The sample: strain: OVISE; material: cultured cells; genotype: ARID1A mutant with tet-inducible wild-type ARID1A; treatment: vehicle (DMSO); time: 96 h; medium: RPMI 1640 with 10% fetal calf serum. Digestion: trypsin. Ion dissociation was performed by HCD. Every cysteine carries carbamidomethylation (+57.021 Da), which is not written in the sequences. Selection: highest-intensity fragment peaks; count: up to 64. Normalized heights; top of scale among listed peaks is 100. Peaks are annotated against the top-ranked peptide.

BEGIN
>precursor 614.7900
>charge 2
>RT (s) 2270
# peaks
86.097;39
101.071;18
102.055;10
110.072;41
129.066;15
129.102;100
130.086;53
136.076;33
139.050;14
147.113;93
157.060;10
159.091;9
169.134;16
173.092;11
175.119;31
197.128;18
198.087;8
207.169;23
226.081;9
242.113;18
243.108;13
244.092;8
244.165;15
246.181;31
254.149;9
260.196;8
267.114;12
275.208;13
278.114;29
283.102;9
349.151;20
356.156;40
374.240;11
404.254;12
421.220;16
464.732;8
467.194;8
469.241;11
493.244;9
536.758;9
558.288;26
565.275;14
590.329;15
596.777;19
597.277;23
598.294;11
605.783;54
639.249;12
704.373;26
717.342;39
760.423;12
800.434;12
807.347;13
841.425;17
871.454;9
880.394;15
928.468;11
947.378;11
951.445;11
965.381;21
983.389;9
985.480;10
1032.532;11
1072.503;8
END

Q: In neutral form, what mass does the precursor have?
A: It comes to 1227.565 Da, via (m/z − 1.00728) × 2.

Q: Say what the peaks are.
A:
147.11 → y1
246.18 → y2
404.25 → y4
590.33 → y5
704.37 → y6
841.43 → y7
421.22 → y7++
928.47 → y8
464.73 → y8++
985.48 → y9
493.24 → y9++
1072.50 → y10
536.76 → y10++
565.28 → y11++
157.06 → b2
244.09 → b3
639.25 → b7
983.39 → b10
129.10 → y1-H2O
130.09 → y1-NH3
139.05 → b2-H2O
226.08 → b3-H2O
283.10 → b4-H2O
965.38 → b10-H2O
129.07 → a2
605.78 → parent-H2O++
110.07 → immonium H
159.09 → immonium W

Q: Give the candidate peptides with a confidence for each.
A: (+42.01)-GGSGSHNWGTVK (99%)

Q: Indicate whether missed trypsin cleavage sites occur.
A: None present.

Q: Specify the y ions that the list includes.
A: y1, y2, y4, y5, y6, y7, y8, y9, y10 and y11.

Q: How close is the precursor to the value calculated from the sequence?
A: By calculation the m/z is 614.7889, which means an error of +1.8 ppm.